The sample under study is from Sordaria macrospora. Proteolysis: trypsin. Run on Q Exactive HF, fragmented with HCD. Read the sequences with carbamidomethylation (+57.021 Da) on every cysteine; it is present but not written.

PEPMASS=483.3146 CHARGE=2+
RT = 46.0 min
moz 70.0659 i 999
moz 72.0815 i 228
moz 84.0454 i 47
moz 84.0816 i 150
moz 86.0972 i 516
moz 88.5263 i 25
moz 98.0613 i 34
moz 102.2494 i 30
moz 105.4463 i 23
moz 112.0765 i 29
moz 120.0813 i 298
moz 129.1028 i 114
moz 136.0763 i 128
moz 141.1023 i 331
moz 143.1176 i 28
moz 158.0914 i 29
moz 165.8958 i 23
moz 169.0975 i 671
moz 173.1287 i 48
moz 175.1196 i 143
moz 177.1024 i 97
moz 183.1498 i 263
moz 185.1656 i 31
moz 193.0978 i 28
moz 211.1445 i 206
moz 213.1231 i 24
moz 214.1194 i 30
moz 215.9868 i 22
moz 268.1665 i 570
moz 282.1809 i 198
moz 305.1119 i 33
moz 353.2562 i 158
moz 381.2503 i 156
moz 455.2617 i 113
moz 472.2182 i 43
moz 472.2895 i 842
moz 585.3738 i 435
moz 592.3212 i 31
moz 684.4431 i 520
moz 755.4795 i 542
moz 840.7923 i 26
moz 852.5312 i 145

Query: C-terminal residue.
Arginine (R).

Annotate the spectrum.
y1 +R 175.1196
y4 +PSL 472.2895
y5 +L 585.3738
y6 +V 684.4431
y7 +A 755.4795
y8 +P 852.5312
b2 +LP 211.1445
b3 +A 282.1809
b4 +V 381.2503
y1-NH3 158.0914
y4-NH3 455.2617
a2 183.1498
a4 353.2562
int(PA-CO) 141.1023
int(PA) 169.0975
int(PAV) 268.1665
imm(P) 70.0659
imm(V) 72.0815
imm(L/I) 86.0972

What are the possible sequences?
LPAVLPSLR
Chance of being right: 99%

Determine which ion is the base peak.
The ion observed at m/z 70.0659 is imm(P). It represents the immonium ion of proline.

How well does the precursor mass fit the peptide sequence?
The expected m/z is 483.3108, making the error +8.0 ppm.

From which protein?
Peptidase C15, pyroglutamyl peptidase I-like protein (SMACR_05193, A0A8S8ZQV3), residues 39 to 47.